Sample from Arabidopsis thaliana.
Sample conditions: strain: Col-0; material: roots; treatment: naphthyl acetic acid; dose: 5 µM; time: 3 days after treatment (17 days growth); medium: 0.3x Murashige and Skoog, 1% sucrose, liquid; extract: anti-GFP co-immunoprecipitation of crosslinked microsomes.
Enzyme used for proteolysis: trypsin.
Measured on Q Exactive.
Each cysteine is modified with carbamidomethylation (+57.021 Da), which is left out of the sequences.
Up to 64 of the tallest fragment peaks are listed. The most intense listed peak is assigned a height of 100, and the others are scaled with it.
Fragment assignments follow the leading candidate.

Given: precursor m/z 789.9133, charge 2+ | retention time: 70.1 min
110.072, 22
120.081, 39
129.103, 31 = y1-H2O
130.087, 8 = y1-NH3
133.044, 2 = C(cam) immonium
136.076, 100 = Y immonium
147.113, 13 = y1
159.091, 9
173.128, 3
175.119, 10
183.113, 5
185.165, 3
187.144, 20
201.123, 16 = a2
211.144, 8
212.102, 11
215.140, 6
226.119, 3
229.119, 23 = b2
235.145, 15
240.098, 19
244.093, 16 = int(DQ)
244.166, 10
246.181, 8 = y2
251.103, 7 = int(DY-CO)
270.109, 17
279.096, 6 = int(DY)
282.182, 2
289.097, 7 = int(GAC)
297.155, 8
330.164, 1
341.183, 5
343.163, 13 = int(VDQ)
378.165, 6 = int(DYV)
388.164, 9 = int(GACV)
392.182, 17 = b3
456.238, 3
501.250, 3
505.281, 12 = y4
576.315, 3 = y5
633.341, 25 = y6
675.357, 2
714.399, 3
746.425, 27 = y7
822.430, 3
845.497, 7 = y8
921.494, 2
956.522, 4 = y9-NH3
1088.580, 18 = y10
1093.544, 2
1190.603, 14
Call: LDYVDQVLGACVVK (secure, 99%)
PTMs: only the fixed ones | Formula: C70H115N17O22S | Calculated monoisotopic mass: 1577.8123 Da | Precursor mass error: -0.2 ppm | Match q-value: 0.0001 | Observed mass: 1577.812 Da